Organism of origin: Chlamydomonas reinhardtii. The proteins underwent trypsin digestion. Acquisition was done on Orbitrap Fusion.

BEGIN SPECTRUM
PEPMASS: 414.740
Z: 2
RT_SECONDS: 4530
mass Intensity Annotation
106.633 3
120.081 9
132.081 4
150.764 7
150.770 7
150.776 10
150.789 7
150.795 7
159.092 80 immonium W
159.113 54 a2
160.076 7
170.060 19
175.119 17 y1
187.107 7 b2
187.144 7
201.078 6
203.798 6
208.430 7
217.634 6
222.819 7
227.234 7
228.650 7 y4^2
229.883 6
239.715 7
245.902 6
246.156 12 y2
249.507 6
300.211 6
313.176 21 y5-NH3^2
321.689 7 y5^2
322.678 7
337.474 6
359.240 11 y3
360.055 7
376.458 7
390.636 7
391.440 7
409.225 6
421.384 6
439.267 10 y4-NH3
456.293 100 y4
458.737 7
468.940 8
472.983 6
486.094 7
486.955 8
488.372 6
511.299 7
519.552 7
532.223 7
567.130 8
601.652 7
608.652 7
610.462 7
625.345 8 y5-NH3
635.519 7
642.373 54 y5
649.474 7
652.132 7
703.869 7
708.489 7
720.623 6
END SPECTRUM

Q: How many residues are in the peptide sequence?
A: Residues: 7.

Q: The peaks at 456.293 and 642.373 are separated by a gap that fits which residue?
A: A difference of 186.080 is observed; it matches tryptophan (W), residue mass 186.079.

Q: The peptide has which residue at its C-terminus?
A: That is arginine (R).

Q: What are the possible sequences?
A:
- SVWPLAR (near certain)

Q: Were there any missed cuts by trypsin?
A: No missed sites.